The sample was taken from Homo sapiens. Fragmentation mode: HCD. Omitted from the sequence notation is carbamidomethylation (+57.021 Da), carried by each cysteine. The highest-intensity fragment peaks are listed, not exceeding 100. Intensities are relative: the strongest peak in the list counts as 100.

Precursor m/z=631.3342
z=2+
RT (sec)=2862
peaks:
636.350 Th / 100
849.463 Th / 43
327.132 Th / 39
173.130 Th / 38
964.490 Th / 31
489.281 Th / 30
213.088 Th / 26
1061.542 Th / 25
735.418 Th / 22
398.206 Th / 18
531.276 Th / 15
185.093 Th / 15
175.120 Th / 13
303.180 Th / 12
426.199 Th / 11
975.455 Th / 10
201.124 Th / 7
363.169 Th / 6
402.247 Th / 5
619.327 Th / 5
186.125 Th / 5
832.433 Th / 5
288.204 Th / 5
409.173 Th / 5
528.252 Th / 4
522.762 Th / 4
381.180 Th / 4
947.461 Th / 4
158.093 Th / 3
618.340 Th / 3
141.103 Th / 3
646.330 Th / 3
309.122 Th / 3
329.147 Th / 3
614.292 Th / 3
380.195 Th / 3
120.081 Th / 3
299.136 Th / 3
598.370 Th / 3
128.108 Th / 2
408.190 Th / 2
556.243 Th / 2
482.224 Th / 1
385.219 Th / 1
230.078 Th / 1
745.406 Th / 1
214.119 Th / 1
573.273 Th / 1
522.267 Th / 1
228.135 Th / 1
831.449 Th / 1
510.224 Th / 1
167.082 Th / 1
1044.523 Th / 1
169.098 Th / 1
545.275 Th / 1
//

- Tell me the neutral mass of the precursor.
  1260.654 Da. Working: subtract the proton mass 1.00728 from the m/z, then multiply by 2.

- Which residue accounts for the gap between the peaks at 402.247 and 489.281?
  Gap of 87.034 observed, consistent with residue mass 87.032 for serine (S).

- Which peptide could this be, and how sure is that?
  SLPDNVFSNLR
Confidence: 99%

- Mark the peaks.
  y5 at 636.35, y7 at 849.46, int(PDN) at 327.13, a2 at 173.13, y8 at 964.49, y4 at 489.28, int(PD) at 213.09, y9 at 1061.54, y6 at 735.42, y9 2+ at 531.28, int(PD-CO) at 185.09, y1 at 175.12, int(PDNV) at 426.20, b2 at 201.12, y3 at 402.25, y5-NH3 at 619.33, int(NV-CO) at 186.13, y7-NH3 at 832.43, y2 at 288.20, y9-NH3 2+ at 522.76, y8-NH3 at 947.46, y1-NH3 at 158.09, y5-H2O at 618.34, int(DNV) at 329.15, immonium F at 120.08, y3-NH3 at 385.22, int(DN) at 230.08, int(NV) at 214.12, int(PDNVF) at 573.27, y9-H2O 2+ at 522.27, int(NL) at 228.14, y7-H2O at 831.45, b5-NH3 at 510.22, y9-NH3 at 1044.52

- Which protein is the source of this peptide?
  Leucine-rich repeat-containing protein 15 (LRRC15, Q8TF66), residues 307 to 317.